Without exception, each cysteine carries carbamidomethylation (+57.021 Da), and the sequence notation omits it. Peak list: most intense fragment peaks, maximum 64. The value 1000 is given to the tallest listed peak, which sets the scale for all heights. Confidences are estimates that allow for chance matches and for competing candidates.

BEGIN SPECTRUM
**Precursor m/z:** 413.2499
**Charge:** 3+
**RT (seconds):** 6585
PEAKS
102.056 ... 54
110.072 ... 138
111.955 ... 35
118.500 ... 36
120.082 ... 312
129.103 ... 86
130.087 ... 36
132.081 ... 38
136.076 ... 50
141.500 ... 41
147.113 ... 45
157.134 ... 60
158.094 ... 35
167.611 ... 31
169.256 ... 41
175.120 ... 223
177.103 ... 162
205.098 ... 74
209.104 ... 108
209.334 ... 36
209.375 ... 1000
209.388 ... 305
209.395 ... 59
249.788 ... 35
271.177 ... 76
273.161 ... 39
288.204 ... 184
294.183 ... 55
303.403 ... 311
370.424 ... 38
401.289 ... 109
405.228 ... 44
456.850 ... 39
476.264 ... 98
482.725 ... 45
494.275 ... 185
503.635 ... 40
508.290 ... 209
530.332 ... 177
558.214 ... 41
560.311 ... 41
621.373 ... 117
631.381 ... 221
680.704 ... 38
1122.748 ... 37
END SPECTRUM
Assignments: 102.056 immonium E, 110.072 immonium H, 158.094 y1-NH3, 175.120 y1, 209.104 b2, 271.177 y2-NH3, 288.204 y2, 401.289 y3, 405.228 b4-H2O, 476.264 b5-H2O, 494.275 b5, 530.332 y4, 631.381 y5
Proposed sequence: HAITALTEILR (very strong)
Elemental formula: C55H96N16O16
Precursor mass error: +7.1 ppm
Taxon: Drosophila melanogaster
Measured neutral mass: 1236.728 Da
Order taken from the database: H1-A2, I3-A5

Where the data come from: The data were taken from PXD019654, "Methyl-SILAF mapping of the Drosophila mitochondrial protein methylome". Sample: Drosophila melanogaster. enzyme=trypsin. Fragmentation used: HCD.